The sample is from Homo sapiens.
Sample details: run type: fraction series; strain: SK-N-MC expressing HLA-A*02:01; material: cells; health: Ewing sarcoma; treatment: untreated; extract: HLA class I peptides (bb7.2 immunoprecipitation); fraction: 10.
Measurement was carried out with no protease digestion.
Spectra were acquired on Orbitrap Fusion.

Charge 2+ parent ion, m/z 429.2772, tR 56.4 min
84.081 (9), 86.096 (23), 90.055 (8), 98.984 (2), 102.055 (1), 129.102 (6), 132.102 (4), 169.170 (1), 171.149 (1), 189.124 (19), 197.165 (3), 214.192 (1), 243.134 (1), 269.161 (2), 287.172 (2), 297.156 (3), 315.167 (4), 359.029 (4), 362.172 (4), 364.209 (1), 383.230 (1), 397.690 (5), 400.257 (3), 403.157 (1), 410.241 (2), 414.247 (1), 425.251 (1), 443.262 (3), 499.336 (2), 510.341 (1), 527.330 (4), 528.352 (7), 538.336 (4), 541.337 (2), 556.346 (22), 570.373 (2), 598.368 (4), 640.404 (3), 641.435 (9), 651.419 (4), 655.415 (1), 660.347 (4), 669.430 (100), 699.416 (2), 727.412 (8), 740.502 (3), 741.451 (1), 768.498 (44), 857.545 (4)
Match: KLGGSLIVA
Match confidence: very likely
Theoretical neutral mass: 856.5382 Da
Mass error: +1.9 ppm
Bond coverage: 4 of 8
Source protein: Destrin (DSTN, P60981)
Explained peaks: 669.430 b7+ | 768.498 b8+ | 86.096 immonium L/I | 556.346 b6+ | 189.124 y2+ | 84.081 immonium K-NH3 | 641.435 a7+ | 90.055 y1+ | 528.352 a6+ | 651.419 b7-H2O+ | 315.167 int. LGGS | 538.336 b6-H2O+ | 857.545 prec+ | 443.262 b5+ | 740.502 a8+ | 541.337 y6-H2O+ | 214.192 a2+ | 425.251 b5-H2O+